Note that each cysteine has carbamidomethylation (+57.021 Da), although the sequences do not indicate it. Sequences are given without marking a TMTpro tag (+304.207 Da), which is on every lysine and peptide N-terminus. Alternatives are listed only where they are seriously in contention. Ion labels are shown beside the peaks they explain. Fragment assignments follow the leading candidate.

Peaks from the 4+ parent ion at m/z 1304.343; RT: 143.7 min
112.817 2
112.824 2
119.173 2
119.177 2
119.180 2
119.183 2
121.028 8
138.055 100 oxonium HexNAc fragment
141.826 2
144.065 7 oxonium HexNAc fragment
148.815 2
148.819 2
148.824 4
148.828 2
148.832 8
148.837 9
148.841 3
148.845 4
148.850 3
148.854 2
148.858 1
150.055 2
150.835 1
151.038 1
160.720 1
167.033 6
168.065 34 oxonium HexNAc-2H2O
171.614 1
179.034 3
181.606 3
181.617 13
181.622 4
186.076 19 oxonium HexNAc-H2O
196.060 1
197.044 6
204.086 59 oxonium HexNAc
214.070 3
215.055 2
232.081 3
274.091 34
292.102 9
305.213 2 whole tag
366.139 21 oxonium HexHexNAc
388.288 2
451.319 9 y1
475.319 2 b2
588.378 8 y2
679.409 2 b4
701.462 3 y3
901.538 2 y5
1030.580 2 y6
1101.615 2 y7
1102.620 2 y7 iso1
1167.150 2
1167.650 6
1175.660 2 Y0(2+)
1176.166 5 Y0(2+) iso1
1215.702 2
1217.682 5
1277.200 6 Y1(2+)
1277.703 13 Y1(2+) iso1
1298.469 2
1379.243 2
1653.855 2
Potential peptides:
* GLGFNLTELAEAEIHK, glycosylated (about 2864 Da of glycan, composition uncertain), 90%

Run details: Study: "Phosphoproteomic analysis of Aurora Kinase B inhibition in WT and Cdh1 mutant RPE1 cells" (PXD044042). Species: Homo sapiens. The sample: strain: RPE1; material: cells; tmt mix: wild type and Cdh1 mutant, barasertib and untreated. Digestion was done with trypsin. Spectra from Orbitrap Eclipse, fragmentation method HCD.